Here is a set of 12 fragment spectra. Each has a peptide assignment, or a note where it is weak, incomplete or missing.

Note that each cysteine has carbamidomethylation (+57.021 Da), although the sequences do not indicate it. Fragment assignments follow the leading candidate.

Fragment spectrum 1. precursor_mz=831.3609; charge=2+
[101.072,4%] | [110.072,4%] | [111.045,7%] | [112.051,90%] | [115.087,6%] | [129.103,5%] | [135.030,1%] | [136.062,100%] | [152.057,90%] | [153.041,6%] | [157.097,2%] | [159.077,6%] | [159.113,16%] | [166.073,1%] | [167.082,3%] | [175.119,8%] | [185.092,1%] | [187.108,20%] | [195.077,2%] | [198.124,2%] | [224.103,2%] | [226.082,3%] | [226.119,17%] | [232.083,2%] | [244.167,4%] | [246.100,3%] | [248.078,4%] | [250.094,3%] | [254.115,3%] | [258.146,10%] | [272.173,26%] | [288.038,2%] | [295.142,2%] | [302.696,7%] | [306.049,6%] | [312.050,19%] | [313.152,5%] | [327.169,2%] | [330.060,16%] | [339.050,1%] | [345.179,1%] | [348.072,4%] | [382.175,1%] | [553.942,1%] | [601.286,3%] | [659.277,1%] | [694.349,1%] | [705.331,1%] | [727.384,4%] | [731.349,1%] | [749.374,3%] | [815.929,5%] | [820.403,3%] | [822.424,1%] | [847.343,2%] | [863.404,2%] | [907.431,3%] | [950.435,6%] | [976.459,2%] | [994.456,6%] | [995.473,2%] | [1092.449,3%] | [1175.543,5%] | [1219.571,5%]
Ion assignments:
- 101.072: imm. Q
- 159.113: a2
- 175.119: y1
- 187.108: b2
- 258.146: b3
- 272.173: y2
- 327.169: b4-H2O
- 345.179: b4
- 659.277: y12++
- 820.403: y8-H3PO4
- 847.343: y7
- 907.431: y9-H3PO4
- 994.456: y10-H3PO4
- 1092.449: y10
- 1219.571: y12-H3PO4
Candidate sequences: {"SVASPQSSASGYTS[+79.9663]PR": "favoured, 80%", "SVASPQSSAS[+79.9663]GYTSPR": "outside chance, 10%", "SVASPQSSASGYT[+79.9663]SPR": "outside chance, 5%"}
Taxon: Neurospora crassa

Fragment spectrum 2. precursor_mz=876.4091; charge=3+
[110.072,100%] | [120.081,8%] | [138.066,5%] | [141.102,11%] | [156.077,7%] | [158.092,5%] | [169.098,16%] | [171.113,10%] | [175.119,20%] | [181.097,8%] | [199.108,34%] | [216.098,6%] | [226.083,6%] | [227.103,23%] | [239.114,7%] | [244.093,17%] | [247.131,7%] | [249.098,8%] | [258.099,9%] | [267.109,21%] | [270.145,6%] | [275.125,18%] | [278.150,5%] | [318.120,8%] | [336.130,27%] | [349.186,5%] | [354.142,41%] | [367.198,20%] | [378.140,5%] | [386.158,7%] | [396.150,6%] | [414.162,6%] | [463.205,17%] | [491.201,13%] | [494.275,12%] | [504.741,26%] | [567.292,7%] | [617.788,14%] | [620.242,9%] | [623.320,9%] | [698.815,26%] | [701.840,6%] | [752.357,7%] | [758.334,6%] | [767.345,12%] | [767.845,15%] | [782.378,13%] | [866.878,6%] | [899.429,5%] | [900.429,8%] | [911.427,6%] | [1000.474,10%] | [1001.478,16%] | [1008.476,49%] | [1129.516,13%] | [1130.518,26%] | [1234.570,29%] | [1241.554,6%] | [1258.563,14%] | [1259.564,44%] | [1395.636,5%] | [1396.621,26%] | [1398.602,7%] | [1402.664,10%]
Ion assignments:
- 120.081: imm. F
- 158.092: y1-NH3
- 175.119: y1
- 216.098: a2
- 226.083: b2-H2O
- 244.093: b2
- 270.145: int APT
- 367.198: int APTP
- 414.162: b4-H2O
- 504.741: y9++
- 567.292: y5
- 617.788: y11++
- 701.840: y13++
- 752.357: y14++
- 758.334: b8
- 782.378: y7
- 911.427: y8
- 1008.476: y9
- 1234.570: y11
- 1402.664: y13
Candidate sequences: {"NESTASAPTPAPTPAPEPENTSFTGR": "probable, 90%"}
Chemical formula: C111H171N31O43 | Bond coverage: 10 of 25 | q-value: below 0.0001 | Taxon: Neurospora crassa

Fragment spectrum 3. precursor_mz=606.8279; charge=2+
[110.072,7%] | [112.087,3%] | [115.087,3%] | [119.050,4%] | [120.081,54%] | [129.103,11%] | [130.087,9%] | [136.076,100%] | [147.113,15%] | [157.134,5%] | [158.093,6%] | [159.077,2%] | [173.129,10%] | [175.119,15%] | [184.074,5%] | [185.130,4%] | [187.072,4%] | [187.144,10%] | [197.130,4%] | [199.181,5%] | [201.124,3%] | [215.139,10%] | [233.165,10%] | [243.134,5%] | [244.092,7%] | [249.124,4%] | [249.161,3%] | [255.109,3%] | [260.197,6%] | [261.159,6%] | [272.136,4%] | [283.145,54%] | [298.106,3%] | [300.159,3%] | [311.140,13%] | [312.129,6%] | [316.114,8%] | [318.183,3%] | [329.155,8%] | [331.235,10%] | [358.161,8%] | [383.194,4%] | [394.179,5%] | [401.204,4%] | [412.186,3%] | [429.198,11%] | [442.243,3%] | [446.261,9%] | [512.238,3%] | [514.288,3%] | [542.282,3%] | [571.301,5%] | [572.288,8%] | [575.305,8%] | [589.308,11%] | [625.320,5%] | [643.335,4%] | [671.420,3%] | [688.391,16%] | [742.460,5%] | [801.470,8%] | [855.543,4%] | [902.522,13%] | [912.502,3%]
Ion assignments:
- 120.081: imm. F
- 129.103: y1-H2O
- 130.087: y1-NH3
- 136.076: imm. Y
- 147.113: y1
- 157.134: int AI-CO
- 159.077: int DA-CO
- 185.130: int AI
- 187.072: int DA
- 187.144: int TL-CO
- 197.130: int TL-H2O
- 215.139: int TL
- 243.134: int LE
- 249.124: int FT
- 260.197: y2
- 283.145: a2
- 298.106: int EDA-H2O
- 311.140: b2
- 316.114: int EDA
- 331.235: y3
- 358.161: int LED
- 394.179: b3-H2O
- 412.186: b3
- 429.198: int LEDA
- 446.261: y4
- 575.305: y5
- 688.391: y6
- 801.470: y7
- 902.522: y8
Candidate sequences: {"YFTLLEDAIK": "secure, 99%"}
Chemical formula: C58H89N11O17 | Bond coverage: 8 of 9 | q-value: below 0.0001 | Taxon: Neurospora crassa

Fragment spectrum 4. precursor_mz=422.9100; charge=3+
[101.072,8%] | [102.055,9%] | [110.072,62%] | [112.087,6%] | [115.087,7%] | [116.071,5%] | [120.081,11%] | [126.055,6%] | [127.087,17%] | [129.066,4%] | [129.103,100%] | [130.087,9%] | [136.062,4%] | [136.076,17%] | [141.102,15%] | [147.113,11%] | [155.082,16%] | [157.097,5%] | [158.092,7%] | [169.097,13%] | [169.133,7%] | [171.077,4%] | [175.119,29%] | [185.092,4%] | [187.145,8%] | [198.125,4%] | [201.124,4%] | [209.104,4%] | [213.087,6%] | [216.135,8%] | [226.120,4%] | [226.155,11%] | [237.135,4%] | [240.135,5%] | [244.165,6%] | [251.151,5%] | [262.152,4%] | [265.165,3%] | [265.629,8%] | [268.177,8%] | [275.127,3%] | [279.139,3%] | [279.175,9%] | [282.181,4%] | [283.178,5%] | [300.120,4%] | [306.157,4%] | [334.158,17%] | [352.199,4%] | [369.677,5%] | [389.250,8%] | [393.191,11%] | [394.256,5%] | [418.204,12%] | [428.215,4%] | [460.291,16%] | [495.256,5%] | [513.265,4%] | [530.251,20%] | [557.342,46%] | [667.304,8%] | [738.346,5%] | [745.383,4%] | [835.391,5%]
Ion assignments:
- 112.087: imm. R-NH3
- 127.087: a2
- 155.082: b2
- 158.092: y1-NH3
- 175.119: y1
- 265.165: b3-H2O
- 279.175: y5++
- 282.181: int PAL
- 283.178: b3
- 300.120: int PDS
- 389.250: y3
- 428.215: int KPDS
- 460.291: y4
- 495.256: b5
- 557.342: y5
Candidate sequences: {"GPKPDSKPALTR": "secure, 99%"}
Chemical formula: C55H95N17O17 | Bond coverage: 7 of 11 | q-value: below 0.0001 | Taxon: Neurospora crassa

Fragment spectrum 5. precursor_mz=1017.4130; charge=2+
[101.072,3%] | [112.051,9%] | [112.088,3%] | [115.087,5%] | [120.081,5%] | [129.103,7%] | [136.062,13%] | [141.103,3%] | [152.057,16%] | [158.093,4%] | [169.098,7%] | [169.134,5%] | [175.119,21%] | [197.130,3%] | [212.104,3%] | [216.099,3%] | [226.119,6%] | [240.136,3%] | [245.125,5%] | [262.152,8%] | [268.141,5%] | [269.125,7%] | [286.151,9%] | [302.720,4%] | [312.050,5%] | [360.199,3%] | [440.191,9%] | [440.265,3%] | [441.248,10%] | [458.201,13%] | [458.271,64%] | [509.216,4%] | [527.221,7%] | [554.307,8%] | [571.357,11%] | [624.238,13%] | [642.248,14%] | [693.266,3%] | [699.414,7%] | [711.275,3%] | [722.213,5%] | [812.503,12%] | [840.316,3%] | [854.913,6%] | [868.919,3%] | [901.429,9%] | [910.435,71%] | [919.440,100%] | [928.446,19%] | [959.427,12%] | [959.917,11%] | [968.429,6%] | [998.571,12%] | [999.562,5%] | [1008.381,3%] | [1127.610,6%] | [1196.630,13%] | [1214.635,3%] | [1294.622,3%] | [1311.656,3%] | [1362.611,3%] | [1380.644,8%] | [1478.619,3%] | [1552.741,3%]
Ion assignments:
- 101.072: imm. Q
- 112.088: imm. R-NH3
- 158.093: y1-NH3
- 175.119: y1
- 245.125: y2-NH3
- 262.152: y2
- 268.141: b2-H2O
- 269.125: b2-NH3
- 286.151: b2
- 440.191: b4-H2O
- 440.265: y4-H2O
- 441.248: y4-NH3
- 458.201: b4
- 458.271: y4
- 527.221: b5-H3PO4
- 571.357: y5
- 642.248: b6-H3PO4
- 699.414: y6
- 722.213: b6-H2O
- 812.503: y7
- 968.429: precursor-H3PO4++
- 998.571: y9
- 1127.610: y10
- 1196.630: y11-H3PO4
- 1294.622: y11
- 1311.656: y12-H3PO4
Candidate sequences: {"ERGDS[+79.9663]DS[+79.9663]EGEIQIPVSR": "secure, 99%"}
Chemical formula: C75H126N24O38P2 | Bond coverage: 11 of 16 | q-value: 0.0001 | Taxon: Neurospora crassa

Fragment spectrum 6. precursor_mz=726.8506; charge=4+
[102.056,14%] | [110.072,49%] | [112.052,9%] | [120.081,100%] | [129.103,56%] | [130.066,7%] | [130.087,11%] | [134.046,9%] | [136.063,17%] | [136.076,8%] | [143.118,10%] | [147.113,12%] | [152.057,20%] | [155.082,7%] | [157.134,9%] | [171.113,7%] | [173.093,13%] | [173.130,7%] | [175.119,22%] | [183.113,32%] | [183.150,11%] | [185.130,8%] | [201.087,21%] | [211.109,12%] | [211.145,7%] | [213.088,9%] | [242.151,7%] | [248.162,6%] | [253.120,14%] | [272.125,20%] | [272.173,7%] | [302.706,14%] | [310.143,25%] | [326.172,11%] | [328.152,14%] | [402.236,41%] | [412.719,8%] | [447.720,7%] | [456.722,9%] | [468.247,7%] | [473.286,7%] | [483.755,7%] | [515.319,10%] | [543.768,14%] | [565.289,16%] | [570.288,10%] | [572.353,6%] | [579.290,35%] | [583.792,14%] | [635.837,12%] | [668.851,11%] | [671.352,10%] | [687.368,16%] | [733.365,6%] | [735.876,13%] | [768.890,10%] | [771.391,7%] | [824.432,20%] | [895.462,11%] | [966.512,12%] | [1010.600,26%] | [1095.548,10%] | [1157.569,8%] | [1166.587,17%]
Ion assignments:
- 102.056: imm. E
- 110.072: imm. H
- 129.103: y1-H2O
- 130.087: y1-NH3
- 147.113: y1
- 211.109: b2-H3PO4
- 242.151: int GAI
- 248.162: y2
- 272.125: int AEA
- 326.172: int DLP
- 402.236: y4
- 412.719: y8++
- 468.247: b4-H3PO4
- 483.755: y10++
- 515.319: y5
- 543.768: b10-H3PO4++
- 579.290: b11-H3PO4++
- 583.792: y12++
- 635.837: b12-H3PO4++
- 668.851: y14++
- 671.352: b13-H3PO4++
- 687.368: y7
- 733.365: y15++
- 735.876: b14-H3PO4++
- 768.890: y16++
- 771.391: b15-H3PO4++
- 824.432: y8
- 895.462: y9
- 966.512: y10
- 1095.548: y11
- 1157.569: b11-H3PO4
- 1166.587: y12
Candidate sequences: {"[+42.0106]-S[+79.9663]VKEHHSTVGAIAEAVAEAAHGDLPGTK": "uncertain, 60%", "[+42.0106]-SVKEHHS[+79.9663]TVGAIAEAVAEAAHGDLPGTK": "outside chance, 25%", "[+42.0106]-SVKEHHST[+79.9663]VGAIAEAVAEAAHGDLPGTK": "outside chance, 10%"}
Taxon: Neurospora crassa

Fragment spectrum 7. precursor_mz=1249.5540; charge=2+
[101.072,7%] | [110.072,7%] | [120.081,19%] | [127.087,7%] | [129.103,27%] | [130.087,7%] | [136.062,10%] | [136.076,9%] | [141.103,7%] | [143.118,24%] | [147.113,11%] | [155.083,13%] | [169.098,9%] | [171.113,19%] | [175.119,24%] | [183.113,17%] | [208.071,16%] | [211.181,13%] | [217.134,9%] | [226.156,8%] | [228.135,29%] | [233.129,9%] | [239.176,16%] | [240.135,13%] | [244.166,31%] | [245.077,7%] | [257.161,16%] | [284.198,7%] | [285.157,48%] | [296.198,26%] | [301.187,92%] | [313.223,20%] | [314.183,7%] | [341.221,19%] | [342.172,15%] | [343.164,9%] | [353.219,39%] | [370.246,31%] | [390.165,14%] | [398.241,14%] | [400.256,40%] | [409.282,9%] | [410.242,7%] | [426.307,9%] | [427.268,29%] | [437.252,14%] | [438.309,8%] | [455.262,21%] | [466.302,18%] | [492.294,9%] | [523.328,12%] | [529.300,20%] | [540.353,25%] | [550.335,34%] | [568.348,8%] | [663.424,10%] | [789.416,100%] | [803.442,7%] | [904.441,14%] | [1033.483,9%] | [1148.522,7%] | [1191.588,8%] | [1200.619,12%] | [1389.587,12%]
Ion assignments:
- 127.087: int GP-CO
- 129.103: y1-H2O
- 130.087: y1-NH3
- 136.076: imm. Y
- 143.118: int GI-CO
- 147.113: y1
- 155.083: int GP
- 171.113: int GI
- 226.156: y2-H2O
- 228.135: b3
- 244.166: y2
- 245.077: int DE
- 257.161: a4
- 284.198: int IGI
- 285.157: b4
- 301.187: y3
- 341.221: int ILN
- 343.164: int LND
- 370.246: a5
- 390.165: int PYE
- 398.241: b5
- 400.256: y4
- 427.268: a6
- 437.252: b6-H2O
- 455.262: b6
- 529.300: y5
- 540.353: a7
- 550.335: b7-H2O
- 568.348: b7
- 663.424: b8-H2O
- 789.416: y7
- 904.441: y8
- 1033.483: y9
- 1148.522: y10
- 1389.587: y13-H3PO4
Candidate sequences: {"GGIGIGILNDTGS[+79.9663]DDEDPYEVGPK": "probable, 90%", "GGIGIGILNDT[+79.9663]GSDDEDPYEVGPK": "outside chance, 10%"}
Chemical formula: C103H161N26O44P | Bond coverage: 14 of 23 | Taxon: Neurospora crassa

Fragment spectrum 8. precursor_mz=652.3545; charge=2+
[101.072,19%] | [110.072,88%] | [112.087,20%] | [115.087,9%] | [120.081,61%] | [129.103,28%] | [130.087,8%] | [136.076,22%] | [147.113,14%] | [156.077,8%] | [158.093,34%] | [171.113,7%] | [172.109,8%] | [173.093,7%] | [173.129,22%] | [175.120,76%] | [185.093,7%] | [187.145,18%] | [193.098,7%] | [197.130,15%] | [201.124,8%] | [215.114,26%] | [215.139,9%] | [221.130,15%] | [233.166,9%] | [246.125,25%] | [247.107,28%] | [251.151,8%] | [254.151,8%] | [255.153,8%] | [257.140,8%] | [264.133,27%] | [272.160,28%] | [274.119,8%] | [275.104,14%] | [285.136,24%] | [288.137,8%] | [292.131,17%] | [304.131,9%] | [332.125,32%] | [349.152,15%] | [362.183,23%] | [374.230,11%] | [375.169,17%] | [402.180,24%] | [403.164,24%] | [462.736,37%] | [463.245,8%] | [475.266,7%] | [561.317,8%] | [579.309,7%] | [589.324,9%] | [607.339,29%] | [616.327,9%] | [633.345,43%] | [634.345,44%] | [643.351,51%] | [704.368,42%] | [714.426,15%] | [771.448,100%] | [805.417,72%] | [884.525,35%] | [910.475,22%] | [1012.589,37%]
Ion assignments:
- 101.072: a1
- 112.087: imm. R-NH3
- 129.103: y1-H2O
- 130.087: y1-NH3
- 136.076: imm. Y
- 147.113: y1
- 264.133: a2
- 274.119: b2-H2O
- 275.104: b2-NH3
- 292.131: b2
- 332.125: b3-NH3
- 349.152: b3
- 402.180: b4-H2O
- 403.164: b4-NH3
- 579.309: b12++
- 643.351: precursor-H2O++
- 714.426: y7
- 771.448: y8
- 884.525: y9
- 1012.589: y11
Candidate sequences: {"QYGAIGGGSPIRK": "probable, 90%"}
Chemical formula: C57H94N18O17 | Bond coverage: 6 of 12 | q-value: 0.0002 | Taxon: Neurospora crassa

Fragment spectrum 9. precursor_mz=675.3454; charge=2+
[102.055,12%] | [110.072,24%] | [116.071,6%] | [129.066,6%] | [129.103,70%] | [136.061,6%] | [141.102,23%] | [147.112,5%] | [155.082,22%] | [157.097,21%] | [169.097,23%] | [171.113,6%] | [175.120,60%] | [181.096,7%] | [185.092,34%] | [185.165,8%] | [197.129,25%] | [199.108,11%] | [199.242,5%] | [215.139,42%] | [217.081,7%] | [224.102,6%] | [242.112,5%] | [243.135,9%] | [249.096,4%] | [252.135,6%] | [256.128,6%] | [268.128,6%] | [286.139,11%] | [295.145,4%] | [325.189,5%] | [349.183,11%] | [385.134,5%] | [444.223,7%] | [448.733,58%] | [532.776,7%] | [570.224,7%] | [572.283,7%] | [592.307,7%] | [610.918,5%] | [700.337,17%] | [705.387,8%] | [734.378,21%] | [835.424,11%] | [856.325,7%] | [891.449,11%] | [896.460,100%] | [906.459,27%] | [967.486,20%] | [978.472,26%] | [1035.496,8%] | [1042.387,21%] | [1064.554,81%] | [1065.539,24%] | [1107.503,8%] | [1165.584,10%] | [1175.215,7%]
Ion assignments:
- 141.102: int PA-CO
- 155.082: int GP
- 157.097: a2
- 169.097: int PA
- 171.113: int PT-CO
- 175.120: y1
- 181.096: int PT-H2O
- 185.092: b2
- 197.129: int PV
- 199.108: int PT
- 268.128: b3-H2O
- 286.139: b3
- 325.189: int PVQ
- 444.223: y4
- 448.733: y8++
- 532.776: y10++
- 572.283: y5
- 700.337: y6
- 896.460: y8
- 906.459: b9
- 967.486: y9
- 1064.554: y10
- 1165.584: y11
Candidate sequences: {"SPTPAPVQQGPDR": "secure, 99%"}
Chemical formula: C57H92N18O20 | Bond coverage: 8 of 12 | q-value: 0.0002 | Taxon: Neurospora crassa

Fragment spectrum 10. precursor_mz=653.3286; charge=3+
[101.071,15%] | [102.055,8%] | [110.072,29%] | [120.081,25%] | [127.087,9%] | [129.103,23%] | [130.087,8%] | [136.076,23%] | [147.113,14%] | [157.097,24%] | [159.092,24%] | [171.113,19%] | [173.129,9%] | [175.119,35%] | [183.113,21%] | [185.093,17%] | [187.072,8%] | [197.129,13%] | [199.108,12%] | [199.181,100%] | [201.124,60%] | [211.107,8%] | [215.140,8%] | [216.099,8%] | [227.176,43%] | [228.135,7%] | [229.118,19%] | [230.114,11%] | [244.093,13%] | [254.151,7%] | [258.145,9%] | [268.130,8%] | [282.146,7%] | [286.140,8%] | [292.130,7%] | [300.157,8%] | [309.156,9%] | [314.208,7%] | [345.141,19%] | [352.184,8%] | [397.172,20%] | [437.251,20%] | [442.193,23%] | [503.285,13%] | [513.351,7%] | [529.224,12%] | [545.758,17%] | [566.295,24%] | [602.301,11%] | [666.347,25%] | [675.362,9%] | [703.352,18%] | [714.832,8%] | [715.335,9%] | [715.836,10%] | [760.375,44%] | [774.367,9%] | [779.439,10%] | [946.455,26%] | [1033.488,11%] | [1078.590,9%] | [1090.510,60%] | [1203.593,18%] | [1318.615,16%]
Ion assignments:
- 101.071: imm. Q
- 102.055: imm. E
- 110.072: imm. H
- 136.076: imm. Y
- 157.097: int SP-CO
- 159.092: imm. W
- 171.113: int IG
- 173.129: int LS-CO
- 175.119: y1
- 183.113: int LS-H2O
- 185.093: int SP
- 199.108: int PT
- 199.181: a2
- 201.124: int LS
- 216.099: int QD-CO
- 227.176: b2
- 229.118: int DI
- 230.114: int TQ
- 244.093: int QD
- 258.145: int IGS
- 268.130: int SPT-H2O
- 286.140: int SPT
- 314.208: b3
- 345.141: int TQD
- 352.184: y5++
- 437.251: y3
- 442.193: int PTQD
- 545.758: y9++
- 566.295: y4
- 602.301: y10++
- 703.352: y5
- 714.832: y12-H2O++
- 715.335: y12-NH3++
- 715.836: y12-NH3++ isotope
- 760.375: y6
- 774.367: y13++
- 946.455: y7
- 1033.488: y8
- 1090.510: y9
- 1203.593: y10
- 1318.615: y11
Candidate sequences: {"LLSPTQDIGSWGHEYVR": "secure, 99%"}
Chemical formula: C88H132N24O27 | Bond coverage: 13 of 16 | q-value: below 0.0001 | Taxon: Neurospora crassa

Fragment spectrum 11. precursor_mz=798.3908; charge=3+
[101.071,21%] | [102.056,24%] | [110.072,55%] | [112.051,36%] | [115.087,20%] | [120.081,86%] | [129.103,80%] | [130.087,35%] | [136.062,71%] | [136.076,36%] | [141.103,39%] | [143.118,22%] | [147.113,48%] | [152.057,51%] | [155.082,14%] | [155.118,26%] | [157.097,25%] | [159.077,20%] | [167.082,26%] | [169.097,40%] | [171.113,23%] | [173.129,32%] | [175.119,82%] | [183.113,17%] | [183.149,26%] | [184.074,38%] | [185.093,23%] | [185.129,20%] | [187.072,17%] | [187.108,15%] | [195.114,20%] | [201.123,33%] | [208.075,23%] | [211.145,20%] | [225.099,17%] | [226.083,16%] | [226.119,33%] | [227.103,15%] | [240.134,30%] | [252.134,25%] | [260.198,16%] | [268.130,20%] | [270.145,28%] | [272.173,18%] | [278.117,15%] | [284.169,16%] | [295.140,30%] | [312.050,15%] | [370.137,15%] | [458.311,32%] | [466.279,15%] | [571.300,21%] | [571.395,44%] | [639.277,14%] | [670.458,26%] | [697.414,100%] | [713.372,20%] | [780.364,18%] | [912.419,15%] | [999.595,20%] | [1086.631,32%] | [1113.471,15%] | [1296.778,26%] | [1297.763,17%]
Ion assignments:
- 101.071: imm. Q
- 159.077: a2
- 175.119: y1
- 187.072: b2
- 370.137: b4-H2O
- 458.311: y4
- 571.395: y5
- 670.458: y6
- 697.414: y13++
- 999.595: y9
- 1086.631: y10
- 1296.778: y12
Candidate sequences: {"DASNSSLSAS[+79.9663]PPLSSNQVIALVR": "uncertain, 40%", "DASNSSLS[+79.9663]ASPPLSSNQVIALVR": "outside chance, 15%", "DAS[+79.9663]NSSLSASPPLSSNQVIALVR": "outside chance, 15%", "DASNS[+79.9663]SLSASPPLSSNQVIALVR": "outside chance, 10%"}

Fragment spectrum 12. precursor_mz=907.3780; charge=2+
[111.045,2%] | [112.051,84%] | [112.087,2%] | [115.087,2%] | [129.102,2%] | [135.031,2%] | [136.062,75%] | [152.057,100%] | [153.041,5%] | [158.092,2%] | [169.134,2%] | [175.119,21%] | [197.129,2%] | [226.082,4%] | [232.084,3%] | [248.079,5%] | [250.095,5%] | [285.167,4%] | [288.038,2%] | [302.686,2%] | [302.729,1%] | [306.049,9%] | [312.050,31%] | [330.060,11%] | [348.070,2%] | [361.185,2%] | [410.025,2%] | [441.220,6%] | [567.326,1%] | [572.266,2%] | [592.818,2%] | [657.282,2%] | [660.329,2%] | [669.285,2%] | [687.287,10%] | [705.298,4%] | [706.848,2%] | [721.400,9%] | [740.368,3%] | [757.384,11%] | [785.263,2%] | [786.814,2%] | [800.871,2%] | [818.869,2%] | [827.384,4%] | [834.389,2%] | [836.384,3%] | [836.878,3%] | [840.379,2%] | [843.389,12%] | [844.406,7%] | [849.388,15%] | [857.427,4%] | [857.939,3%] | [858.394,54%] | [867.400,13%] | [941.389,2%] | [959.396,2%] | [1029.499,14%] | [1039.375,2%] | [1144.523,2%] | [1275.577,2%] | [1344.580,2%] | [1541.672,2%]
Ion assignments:
- 112.087: imm. R-NH3
- 158.092: y1-NH3
- 175.119: y1
- 285.167: b3
- 361.185: y3
- 441.220: b5-H3PO4
- 572.266: b6-H3PO4
- 660.329: y6
- 687.287: b7-H3PO4
- 740.368: y7-NH3
- 757.384: y7
- 785.263: b7
- 827.384: y8-NH3
- 844.406: y8
- 858.394: precursor-H3PO4++
- 959.396: b10-H3PO4
- 1029.499: y10
- 1039.375: b10-H2O
- 1144.523: y11
- 1275.577: y12
- 1344.580: y13-H3PO4
- 1541.672: b16-H3PO4
Candidate sequences: {"AGRSS[+79.9663]MDGQSPPTTADR": "favoured, 75%", "AGRS[+79.9663]SMDGQSPPTTADR": "outside chance, 25%"}
Taxon: Neurospora crassa

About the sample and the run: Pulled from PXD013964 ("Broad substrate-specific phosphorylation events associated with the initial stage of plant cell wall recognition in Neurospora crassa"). This one is from Neurospora crassa. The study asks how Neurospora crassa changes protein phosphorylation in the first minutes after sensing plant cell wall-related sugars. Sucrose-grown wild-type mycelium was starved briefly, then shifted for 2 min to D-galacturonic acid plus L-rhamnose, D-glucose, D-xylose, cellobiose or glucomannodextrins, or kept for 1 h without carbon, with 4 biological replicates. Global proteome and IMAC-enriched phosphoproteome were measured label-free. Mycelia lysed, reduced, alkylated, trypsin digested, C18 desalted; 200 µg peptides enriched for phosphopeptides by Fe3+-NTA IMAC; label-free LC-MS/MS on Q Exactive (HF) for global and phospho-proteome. Enzyme: trypsin.